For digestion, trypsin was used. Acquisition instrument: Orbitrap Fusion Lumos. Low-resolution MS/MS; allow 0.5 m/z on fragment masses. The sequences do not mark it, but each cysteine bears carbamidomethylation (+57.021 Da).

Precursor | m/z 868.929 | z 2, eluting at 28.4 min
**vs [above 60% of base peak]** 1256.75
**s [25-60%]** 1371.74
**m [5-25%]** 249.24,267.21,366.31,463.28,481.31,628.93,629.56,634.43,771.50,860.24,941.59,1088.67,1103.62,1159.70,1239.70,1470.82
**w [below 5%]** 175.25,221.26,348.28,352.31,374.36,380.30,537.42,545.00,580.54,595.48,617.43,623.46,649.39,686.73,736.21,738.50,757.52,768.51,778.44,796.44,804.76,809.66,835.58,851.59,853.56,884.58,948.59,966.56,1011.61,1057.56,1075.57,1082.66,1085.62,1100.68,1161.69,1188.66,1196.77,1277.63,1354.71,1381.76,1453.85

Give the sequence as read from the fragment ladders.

At charge 2+, a precursor m/z of 868.929 gives a neutral mass of 1735.843 Da.

y-ion ladder, read starting at the C-terminus, from H2O plus a proton (19.018):
y1 175.25: +156.23 = R
y 537.42: +362.17 = unidentified residues
y 634.43: +97.01 = P
y 771.50: +137.07 = H
y 884.58: +113.08 = L/I
y 941.59: +57.01 = G
y 1088.67: +147.08 = F
y 1159.70: +71.03 = A
y 1256.75: +97.05 = P
y 1371.74: +114.99 = D
y 1470.82: +99.08 = V
Between the last y ion and the whole peptide (MH+): 266.03 = a gap (could be E + H, in either order)

b series, reading in from the N-terminus, initial value a proton (1.007):
b2 267.21: +266.20 = a gap (could be E + H, in either order)
b3 366.31: +99.10 = V
b4 481.31: +115.00 = D
b6 649.39: +168.08 = a gap (could be A + P, in either order)
b7 796.44: +147.05 = F
b9 966.56: +170.12 = a gap (could be A + V, or G + L/I, in either order)
b10 1103.62: +137.06 = H

Together the steps give <266.20>VDPAFGLHP<362.17>R, with each open stretch written as its mass. L is written for L/I.

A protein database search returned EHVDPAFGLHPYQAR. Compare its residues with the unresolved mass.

EH weighs 266.102, for the gap of 266.20.
YQA weighs 362.159, for the gap of 362.17.
Whole peptide: calculated 1735.843 Da, measured 1735.843.

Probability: 99%
Fragment assignments:
* 175.25 = y1
* 249.24 = b2-H2O
* 267.21 = b2
* 348.28 = b3-H2O
* 366.31 = b3
* 463.28 = b4-H2O
* 481.31 = b4
* 537.42 = y4
* 545.00 = y9^2
* 617.43 = y5-NH3
* 628.93 = y11^2
* 634.43 = y5
* 649.39 = b6
* 686.73 = y12^2
* 736.21 = y13^2
* 771.50 = y6
* 778.44 = b7-H2O
* 796.44 = b7
* 804.76 = y14^2
* 860.24 = precursor-H2O^2
* 884.58 = y7
* 941.59 = y8
* 948.59 = b9-H2O
* 966.56 = b9
* 1085.62 = b10-H2O
* 1088.67 = y9
* 1103.62 = b10
* 1159.70 = y10
* 1239.70 = y11-NH3
* 1256.75 = y11
* 1354.71 = y12-NH3
* 1371.74 = y12
* 1470.82 = y13